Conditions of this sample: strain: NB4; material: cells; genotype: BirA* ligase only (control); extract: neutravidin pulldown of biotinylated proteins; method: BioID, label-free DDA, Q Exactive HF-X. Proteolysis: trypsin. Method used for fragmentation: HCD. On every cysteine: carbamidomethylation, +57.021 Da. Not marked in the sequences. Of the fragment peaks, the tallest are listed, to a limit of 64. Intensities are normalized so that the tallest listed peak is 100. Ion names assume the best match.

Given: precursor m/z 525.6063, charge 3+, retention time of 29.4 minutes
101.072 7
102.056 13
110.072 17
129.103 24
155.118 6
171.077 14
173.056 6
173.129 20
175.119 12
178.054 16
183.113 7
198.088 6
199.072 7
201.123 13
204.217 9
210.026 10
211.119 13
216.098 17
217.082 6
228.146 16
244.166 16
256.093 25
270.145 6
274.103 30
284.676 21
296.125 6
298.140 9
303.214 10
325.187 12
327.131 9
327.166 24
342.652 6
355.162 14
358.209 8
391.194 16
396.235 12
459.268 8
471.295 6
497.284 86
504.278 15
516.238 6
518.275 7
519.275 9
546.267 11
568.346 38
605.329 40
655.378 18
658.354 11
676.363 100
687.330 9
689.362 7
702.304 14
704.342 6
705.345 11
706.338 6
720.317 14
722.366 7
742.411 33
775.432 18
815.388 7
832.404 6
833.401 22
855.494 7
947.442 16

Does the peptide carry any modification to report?
No modification to report.

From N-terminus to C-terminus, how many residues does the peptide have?
15 residues long.

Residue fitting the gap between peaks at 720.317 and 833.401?
The difference is 113.084, which corresponds to leucine or isoleucine (L/I), residue mass 113.084.

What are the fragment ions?
y(2): 244.166
y(3): 358.209
y(4): 471.295
y(5): 568.346
y(5)++: 284.676
y(6): 655.378
y(7): 742.411
y(8): 855.494
b(7): 720.317
b(8): 833.401
y(1)-H2O: 129.103
b(7)-H2O: 702.304
b(8)-H2O: 815.388
b(14)-NH3++: 706.338
internal PLN: 325.187

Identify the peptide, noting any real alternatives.
SKTDNSSLSSPLNPK (0.99)
Likely co-fragmented peptide: GDTVATLSER (2+), giving b(2) 173.056, y(1) 175.119, b(3) 274.103, y(3) 391.194, y(4) 504.278, y(5) 605.329, y(6) 676.363, y(7) 775.432